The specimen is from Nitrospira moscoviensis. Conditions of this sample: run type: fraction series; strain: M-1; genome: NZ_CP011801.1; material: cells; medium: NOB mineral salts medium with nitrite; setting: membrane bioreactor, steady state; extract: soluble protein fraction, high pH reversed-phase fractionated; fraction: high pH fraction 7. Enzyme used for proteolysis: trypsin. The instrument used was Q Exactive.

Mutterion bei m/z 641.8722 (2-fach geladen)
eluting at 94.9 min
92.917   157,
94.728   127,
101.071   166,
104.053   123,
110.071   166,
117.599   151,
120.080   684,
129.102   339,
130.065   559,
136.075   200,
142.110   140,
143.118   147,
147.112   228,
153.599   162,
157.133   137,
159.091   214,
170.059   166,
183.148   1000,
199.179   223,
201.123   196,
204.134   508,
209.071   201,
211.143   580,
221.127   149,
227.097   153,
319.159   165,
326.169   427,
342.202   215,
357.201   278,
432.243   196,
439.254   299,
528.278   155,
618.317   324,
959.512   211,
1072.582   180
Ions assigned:
y1 +K: 147.112
y2 +G: 204.134
y3 +D: 319.159
y4 +L: 432.243
y5 +W: 618.317
y8 +DLI: 959.512
b2 +IP: 211.143
b4 +LD: 439.254
y1-H2O: 129.102
y6-H2O(2+): 357.201
a2: 183.148
PLD internal: 326.169
LDL internal: 342.202
DLIW internal: 528.278
imm(W): 159.091
Proposed peptides:
  IPLDLIWLDGK | firm, 99%
Mods: none | Chemical formula: C62H99N13O16 | Calculated mass: 1281.7333 Da | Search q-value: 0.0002 | Source protein: DUF192 domain-containing protein (NITMOv2_3607, A0A0K2GGN8) | Protein positions: 122-132 | Taxon: Nitrospira moscoviensis | Residues whose order the peaks leave open: I1-P2